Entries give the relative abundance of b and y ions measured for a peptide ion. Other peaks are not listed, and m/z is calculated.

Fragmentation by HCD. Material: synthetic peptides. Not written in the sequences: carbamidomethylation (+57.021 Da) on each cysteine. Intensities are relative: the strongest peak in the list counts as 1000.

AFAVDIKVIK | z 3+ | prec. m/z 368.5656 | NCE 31
    147.113=350 y1
    219.113=520 b2
    244.184=20 y4^2
    260.197=230 y2
    290.150=70 b3
    300.726=190 y5^2
    358.239=100 y6^2
    359.265=330 y3
    407.773=200 y7^2
    443.292=80 y8^2
    487.360=400 y4
    600.444=310 y5
    715.471=1000 y6
    814.540=210 y7
    885.577=90 y8

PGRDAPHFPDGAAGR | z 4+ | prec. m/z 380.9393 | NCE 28
    152.092=70 y3^2
    175.119=150 y1
    187.611=30 y4^2
    213.608=50 b4^2
    232.140=450 y2
    244.458=20 b7^3
    249.127=30 b5^2
    293.480=20 b8^3
    297.653=60 b6^2
    303.178=1000 y3
    322.162=140 y7^2
    364.174=90 b10^3
    366.183=780 b7^2
    374.215=110 y4
    383.181=60 b11^3
    395.696=10 y8^2
    426.210=130 b4
    431.236=280 y5
    439.717=490 b8^2
    475.232=20 y14^3
    488.243=20 b9^2
    497.247=100 b5
    545.757=120 b10^2
    546.263=240 y6
    548.270=30 y11^2
    574.268=400 b11^2
    594.299=60 b6
    609.786=70 b12^2
    643.316=120 y7
    731.358=190 b7
    790.384=10 y8
    878.427=140 b8

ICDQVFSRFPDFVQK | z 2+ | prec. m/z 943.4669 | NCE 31
    147.113=414 y1
    274.122=814 b2
    275.171=886 y2
    374.240=443 y3
    389.149=443 b3
    503.742=71 b8^2
    517.208=471 b4
    521.308=857 y4
    616.276=214 b5
    636.335=71 y5
    683.316=257 b11^2
    733.388=386 y6
    749.396=428 y12^2
    756.851=243 b12^2
    806.910=257 y13^2
    870.414=71 b14^2
    880.456=143 y7
    886.925=257 y14^2
    1006.477=386 b8
    1036.557=157 y8
    1123.589=357 y9
    1153.546=514 b9
    1270.658=814 y10
    1365.626=1000 b11
    1369.726=243 y11
    1497.785=71 y12
    1512.694=343 b12
    1611.762=486 b13
    1739.821=71 b14

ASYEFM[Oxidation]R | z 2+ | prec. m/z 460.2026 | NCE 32
    159.076=277 b2
    175.119=277 y1
    322.154=96 y2
    381.168=64 y5^2
    469.223=766 y3
    598.265=1000 y4
    761.329=404 y5
    848.361=128 y6